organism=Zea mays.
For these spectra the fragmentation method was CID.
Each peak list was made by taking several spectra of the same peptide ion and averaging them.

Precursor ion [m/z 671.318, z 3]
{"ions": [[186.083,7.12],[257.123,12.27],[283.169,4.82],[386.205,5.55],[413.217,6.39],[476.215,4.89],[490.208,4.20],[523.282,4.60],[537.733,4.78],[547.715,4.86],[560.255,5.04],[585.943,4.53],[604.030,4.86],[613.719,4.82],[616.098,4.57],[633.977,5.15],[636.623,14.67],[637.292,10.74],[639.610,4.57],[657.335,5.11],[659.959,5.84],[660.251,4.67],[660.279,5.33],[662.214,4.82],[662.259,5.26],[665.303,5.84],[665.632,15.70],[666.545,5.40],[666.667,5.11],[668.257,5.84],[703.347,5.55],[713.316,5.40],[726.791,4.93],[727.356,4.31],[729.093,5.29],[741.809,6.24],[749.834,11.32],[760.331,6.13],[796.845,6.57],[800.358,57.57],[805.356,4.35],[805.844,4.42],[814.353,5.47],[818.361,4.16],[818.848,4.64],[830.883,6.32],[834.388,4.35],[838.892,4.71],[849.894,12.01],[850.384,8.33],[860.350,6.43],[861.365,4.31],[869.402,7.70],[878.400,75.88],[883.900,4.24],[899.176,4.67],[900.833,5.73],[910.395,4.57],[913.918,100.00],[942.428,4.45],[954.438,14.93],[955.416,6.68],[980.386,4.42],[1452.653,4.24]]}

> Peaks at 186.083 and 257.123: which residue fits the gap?
The observed gap, 71.040, agrees with the residue mass of alanine (A), 71.037.

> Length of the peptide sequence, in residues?
It has 18 residues.

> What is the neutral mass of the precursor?
Evaluating 3 × (m/z − 1.00728) gives 2010.932 Da.

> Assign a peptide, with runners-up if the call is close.
- NAAGVTGRPNVDWC(cam)ETHK: 99%

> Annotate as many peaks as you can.
913.918 y16^2+ | 878.400 y15^2+ | 800.358 y13^2+ | 665.632 prec-17^3+ | 257.123 b3 | 849.894 y14^2+ | 749.834 b14^2+ | 850.384 y14^2+ 13C | 869.402 y15-18^2+ | 186.083 b2 | 860.350 y6 | 413.217 b5 | 665.303 prec-18^3+ | 814.353 b15^2+ | 537.733 y8^2+ | 585.943 y15^3+ | 805.844 b15-17^2+ | 805.356 b15-18^2+ | 727.356 b8 | 861.365 y6 13C